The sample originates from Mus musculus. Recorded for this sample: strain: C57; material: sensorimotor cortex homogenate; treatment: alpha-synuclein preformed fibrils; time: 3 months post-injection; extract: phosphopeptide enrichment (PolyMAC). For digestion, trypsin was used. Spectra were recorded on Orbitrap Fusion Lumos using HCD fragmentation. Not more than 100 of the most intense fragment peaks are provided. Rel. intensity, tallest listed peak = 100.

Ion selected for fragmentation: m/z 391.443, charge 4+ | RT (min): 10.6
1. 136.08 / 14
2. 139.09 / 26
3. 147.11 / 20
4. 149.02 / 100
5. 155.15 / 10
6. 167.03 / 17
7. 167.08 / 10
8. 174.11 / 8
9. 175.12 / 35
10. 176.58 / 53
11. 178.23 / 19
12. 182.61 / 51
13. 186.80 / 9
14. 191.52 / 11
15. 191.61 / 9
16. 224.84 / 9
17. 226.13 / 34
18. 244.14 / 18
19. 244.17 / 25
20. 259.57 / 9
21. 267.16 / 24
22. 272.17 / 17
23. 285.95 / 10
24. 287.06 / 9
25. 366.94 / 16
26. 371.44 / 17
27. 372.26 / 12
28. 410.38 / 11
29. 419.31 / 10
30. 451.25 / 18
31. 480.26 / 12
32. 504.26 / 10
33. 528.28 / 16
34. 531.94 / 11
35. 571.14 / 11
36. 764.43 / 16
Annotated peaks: 136.08 imm(Y) | 147.11 y1+ | 226.13 b2-H2O+ | 244.14 b2+ | 244.17 y2+ | 366.94 parent-H3PO4++++ | 372.26 y3+ | 451.25 y7++ | 528.28 y9++ | 764.43 y6+
Candidate: RSS(ph)PPGHYTQKPK (confidence 0.90) or RS(ph)SPPGHYTQKPK (confidence 0.05)
Positional isomers that this scan does not fully resolve.
Molecular formula: C65H104N21O22P
Calculated mass: 1561.7402 Da
Matched intensity: 27%
Bond coverage: 7 of 12
Protein: OCIA domain-containing protein 1 (Ociad1, Q9CRD0)
Protein positions: 121-133
Species: Mus musculus